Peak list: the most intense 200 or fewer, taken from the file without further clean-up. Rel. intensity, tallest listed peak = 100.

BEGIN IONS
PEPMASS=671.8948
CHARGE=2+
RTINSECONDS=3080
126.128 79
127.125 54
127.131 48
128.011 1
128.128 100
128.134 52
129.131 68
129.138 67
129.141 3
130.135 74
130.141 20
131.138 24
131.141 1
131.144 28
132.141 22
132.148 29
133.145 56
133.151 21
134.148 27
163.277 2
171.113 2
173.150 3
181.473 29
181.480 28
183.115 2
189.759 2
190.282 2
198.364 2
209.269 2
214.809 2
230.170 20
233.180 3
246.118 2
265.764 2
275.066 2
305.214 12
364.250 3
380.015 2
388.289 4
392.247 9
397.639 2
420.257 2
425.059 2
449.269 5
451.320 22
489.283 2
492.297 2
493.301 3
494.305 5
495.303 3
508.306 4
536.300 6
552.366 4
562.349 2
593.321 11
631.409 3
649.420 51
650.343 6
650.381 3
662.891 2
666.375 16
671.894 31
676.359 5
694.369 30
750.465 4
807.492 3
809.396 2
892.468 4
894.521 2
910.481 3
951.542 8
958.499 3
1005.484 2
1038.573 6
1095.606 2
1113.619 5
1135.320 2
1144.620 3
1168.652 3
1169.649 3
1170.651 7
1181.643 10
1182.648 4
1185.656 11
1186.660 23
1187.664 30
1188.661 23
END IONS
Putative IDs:
1) [+304.2071]-SGSGTPTK[+304.2071] (99%)
Mods: a TMTpro tag on the N-terminus and a TMTpro tag on K8
Molecular formula: C45[13C]14H101N11[15N]4O19
Calculated monoisotopic mass: 1341.7749 Da
Mass error: +0.1 ppm
Backbone bonds with an ion: 7 of 7
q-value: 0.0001
Measured neutral mass: 1341.775 Da
Peak identities: reporter ion (126.128); reporter ion (127.125); reporter ion (127.131); reporter ion (128.128); reporter ion (128.134); reporter ion (129.131); reporter ion (129.138); reporter ion (129.141); reporter ion (130.135); reporter ion (130.141); reporter ion (131.138); reporter ion (131.141); reporter ion (131.144); reporter ion (132.141); reporter ion (132.148); reporter ion (133.145); reporter ion (133.151); reporter ion (134.148); cleaved tag (305.214); a1 (364.250); b1 (392.247); b2 (449.269); y1 (451.320); a3 (508.306); b3 (536.300); y2 (552.366); b4 (593.321); y3-H2O (631.409); y3 (649.420); prec-H2O(2+) (662.891); a5 (666.375); prec(2+) (671.894); b5-H2O (676.359); b5 (694.369); y4 (750.465); y5 (807.492); b7 (892.468); y6 (894.521); y7 (951.542)

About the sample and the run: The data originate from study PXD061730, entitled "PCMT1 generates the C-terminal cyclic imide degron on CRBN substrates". The study covers Homo sapiens and Mus musculus. Sample conditions: run type: fraction series; material: hippocampus; tmt channels: wild type and Crbn knockout mice (4 each); fraction: 7. The proteins had been digested by trypsin. Fragment spectra were generated by HCD and measured on Orbitrap Eclipse.